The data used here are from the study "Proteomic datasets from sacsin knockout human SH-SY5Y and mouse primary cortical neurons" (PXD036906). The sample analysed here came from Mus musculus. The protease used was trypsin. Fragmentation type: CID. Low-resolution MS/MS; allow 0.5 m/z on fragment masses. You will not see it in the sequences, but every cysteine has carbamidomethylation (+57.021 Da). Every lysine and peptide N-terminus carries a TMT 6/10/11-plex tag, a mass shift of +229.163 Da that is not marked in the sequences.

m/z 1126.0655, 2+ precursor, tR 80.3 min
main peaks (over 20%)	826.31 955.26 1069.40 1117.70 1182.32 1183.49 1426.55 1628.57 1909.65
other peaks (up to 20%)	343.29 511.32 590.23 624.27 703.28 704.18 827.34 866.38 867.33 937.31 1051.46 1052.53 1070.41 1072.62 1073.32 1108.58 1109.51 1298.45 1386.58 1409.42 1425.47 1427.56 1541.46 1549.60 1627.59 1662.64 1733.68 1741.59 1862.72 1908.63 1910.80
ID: LPAISDQDMNAYLAEQSR
Certainty: 0.99
Could also be: nothing close
Modified residues: only the fixed ones | Chemical formula: C93[13C]4H156N25[15N]O33S | Calculated mass: 2250.1153 Da | Error: +0.5 ppm | Intensity explained: 49% | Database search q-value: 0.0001
Fragment annotation:
m/z 343.29: b1+
m/z 511.32: b3+
m/z 590.23: y5+
m/z 624.27: b4+
m/z 703.28: y6+
m/z 704.18: y6+ isotope
m/z 826.31: b6+
m/z 827.34: b6+ isotope
m/z 866.38: y7+
m/z 867.33: y7+ isotope
m/z 955.26: y17++
m/z 1052.53: b8-NH3+
m/z 1069.40: b8+
m/z 1070.41: b8+ isotope
m/z 1182.32: y10+
m/z 1183.49: b9-NH3+
m/z 1425.47: y12+
m/z 1627.59: y14+
m/z 1908.63: y17+